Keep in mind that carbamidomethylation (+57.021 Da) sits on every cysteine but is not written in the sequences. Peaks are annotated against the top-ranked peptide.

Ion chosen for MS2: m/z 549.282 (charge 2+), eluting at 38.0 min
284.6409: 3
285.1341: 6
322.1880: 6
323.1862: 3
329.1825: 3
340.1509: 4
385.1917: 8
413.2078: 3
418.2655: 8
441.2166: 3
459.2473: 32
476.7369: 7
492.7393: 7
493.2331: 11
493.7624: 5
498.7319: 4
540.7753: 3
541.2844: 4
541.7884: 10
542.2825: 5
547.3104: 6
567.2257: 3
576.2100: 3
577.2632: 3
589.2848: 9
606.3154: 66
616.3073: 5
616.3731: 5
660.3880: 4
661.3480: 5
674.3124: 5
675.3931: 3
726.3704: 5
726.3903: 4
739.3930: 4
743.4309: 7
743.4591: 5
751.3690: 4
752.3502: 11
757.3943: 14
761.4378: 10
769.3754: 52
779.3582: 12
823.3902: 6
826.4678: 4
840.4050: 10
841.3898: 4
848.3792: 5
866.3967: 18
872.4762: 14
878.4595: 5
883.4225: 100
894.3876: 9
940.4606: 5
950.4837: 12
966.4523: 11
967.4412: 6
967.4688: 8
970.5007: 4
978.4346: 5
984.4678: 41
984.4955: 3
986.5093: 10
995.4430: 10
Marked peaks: y2 +FR 322.1880; y3 +H 459.2473; y4 +F 606.3154; y5 +Y 769.3754; y5++ 385.1917; y6 +N 883.4225; y7 +T 984.4678; y7++ 492.7393; b3 +LTN 329.1825; y4-NH3 589.2848; y5-NH3 752.3502; y6-NH3 866.3967; y7-H2O 966.4523; y7-NH3 967.4412; internal FH 285.1341
Plausible peptides:
1. LTNYFHFR - firm
Chemical formula: C53H72N14O12 | Theoretical neutral mass: 1096.5454 Da | Explained intensity: 56% | Backbone bonds with an ion: 6 of 7

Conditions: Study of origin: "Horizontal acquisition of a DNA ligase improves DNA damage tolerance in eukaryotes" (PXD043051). The sample analysed here came from Adineta vaga. Sample details: material: whole animal soluble protein extract. The protease here was trypsin. Recorded on timsTOF Pro.